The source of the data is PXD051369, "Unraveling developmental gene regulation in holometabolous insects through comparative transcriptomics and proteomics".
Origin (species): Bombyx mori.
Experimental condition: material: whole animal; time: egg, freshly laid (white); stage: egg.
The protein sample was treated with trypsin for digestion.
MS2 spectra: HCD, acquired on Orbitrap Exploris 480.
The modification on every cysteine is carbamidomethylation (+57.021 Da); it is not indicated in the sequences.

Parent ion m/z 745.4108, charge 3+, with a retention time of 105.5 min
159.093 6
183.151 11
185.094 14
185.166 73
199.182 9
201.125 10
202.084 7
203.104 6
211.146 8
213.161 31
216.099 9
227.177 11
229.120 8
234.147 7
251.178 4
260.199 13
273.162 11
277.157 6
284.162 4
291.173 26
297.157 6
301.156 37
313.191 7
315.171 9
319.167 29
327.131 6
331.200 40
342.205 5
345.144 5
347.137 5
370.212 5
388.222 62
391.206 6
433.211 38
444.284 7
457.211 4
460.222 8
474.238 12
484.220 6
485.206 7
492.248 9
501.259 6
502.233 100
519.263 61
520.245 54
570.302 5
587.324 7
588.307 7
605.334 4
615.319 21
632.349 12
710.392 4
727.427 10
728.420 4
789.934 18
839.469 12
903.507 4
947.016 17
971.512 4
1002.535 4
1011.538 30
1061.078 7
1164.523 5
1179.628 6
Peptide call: IVESQVGSVRPYILCCIIK, probability 0.90
Matched intensity: 25% | Protein match: B3/B4 tRNA-binding domain-containing protein (A0A8R1WIQ6) | Protein positions: 290-308 | Precursor neutral mass: 2233.211 Da | Stretches of unproven order: G7-R10, P11-I17, I18-K19
Matched peaks: a(2)+ = 185.166 | b(2)+ = 213.161 | y(17)++ = 1011.538 | y(13)++ = 789.934 | y(16)++ = 947.016 | y(2)+ = 260.199 | y(14)++ = 839.469 | int. SQV = 315.171 | y(18)++ = 1061.078 | int. ESQ-H2O = 327.131 | int. SQV-H2O = 297.157 | y(9)+ = 1179.628 | b(3)+ = 342.205 | int. ESQ = 345.144 | y(17)-H2O++ = 1002.535 | y(15)++ = 903.507